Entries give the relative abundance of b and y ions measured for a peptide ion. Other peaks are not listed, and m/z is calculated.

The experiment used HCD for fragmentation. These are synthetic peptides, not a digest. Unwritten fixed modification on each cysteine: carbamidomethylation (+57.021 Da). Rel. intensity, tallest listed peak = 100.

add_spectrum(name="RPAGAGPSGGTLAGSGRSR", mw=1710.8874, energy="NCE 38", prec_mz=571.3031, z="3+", data=[(175.119, 21.53, "y1"), (310.167, 9.26, "y6²⁺"), (345.686, 13.77, "y7²⁺"), (347.685, 6.67, "b8²⁺"), (376.196, 7.71, "b9²⁺"), (382.220, 5.00, "b4"), (402.228, 16.32, "y8²⁺"), (404.707, 12.08, "b10²⁺"), (452.752, 9.65, "y9²⁺"), (453.257, 16.13, "b5"), (455.230, 16.17, "b11²⁺"), (481.262, 10.42, "y10²⁺"), (510.278, 44.73, "b6"), (511.773, 5.05, "b12²⁺"), (562.306, 5.43, "y5"), (601.815, 9.84, "y13²⁺"), (619.318, 41.99, "b15²⁺"), (619.327, 41.99, "y6"), (630.326, 23.60, "y14²⁺"), (665.845, 6.82, "y15²⁺"), (690.364, 37.01, "y7"), (694.355, 45.21, "y16²⁺"), (694.363, 45.21, "b8"), (725.879, 12.33, "b17²⁺"), (729.874, 30.37, "y17²⁺"), (751.385, 18.10, "b9"), (769.395, 18.33, "b18²⁺"), (778.400, 100.00, "y18²⁺"), (803.448, 15.15, "y8"), (808.406, 34.59, "b10"), (909.454, 59.42, "b11"), (1022.538, 9.38, "b12")])

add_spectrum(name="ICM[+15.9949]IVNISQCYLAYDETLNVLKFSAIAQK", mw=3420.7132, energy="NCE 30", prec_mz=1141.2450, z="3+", data=[(147.113, 9.68, "y1"), (274.122, 50.44, "b2"), (275.171, 9.22, "y2"), (346.208, 27.32, "y3"), (421.157, 100.00, "b3"), (534.241, 39.09, "b4"), (617.362, 9.01, "y6"), (633.310, 23.69, "b5"), (747.353, 23.25, "b6"), (764.430, 30.22, "y7"), (860.437, 33.35, "b7"), (892.525, 21.59, "y8"), (1005.609, 8.85, "y9"), (1012.557, 12.20, "y18²⁺"), (1174.104, 8.33, "y20²⁺"), (1218.720, 9.76, "y11"), (1281.649, 81.49, "y22²⁺"), (1395.213, 22.03, "y24²⁺"), (1444.747, 27.03, "y25²⁺"), (1676.922, 11.51, "y15")])

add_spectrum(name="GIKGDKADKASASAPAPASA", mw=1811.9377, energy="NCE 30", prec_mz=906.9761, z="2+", data=[(177.087, 5.73, "y2"), (248.124, 4.31, "y3"), (345.177, 100.00, "y4"), (416.214, 4.26, "y5"), (471.256, 5.89, "b5"), (513.267, 45.58, "y6"), (584.304, 6.99, "y7"), (599.351, 3.23, "b6"), (650.846, 8.17, "b14²⁺"), (699.373, 7.87, "b15²⁺"), (734.891, 24.95, "b16²⁺"), (783.418, 6.13, "b17²⁺"), (785.415, 6.21, "b8"), (818.936, 11.77, "b18²⁺"), (821.923, 3.04, "y18²⁺"), (862.452, 6.88, "b19²⁺"), (913.510, 3.81, "b9"), (984.547, 4.86, "b10"), (1071.579, 3.57, "b11"), (1142.616, 7.20, "b12"), (1229.648, 6.51, "b13"), (1300.686, 35.42, "b14"), (1468.775, 25.59, "b16")])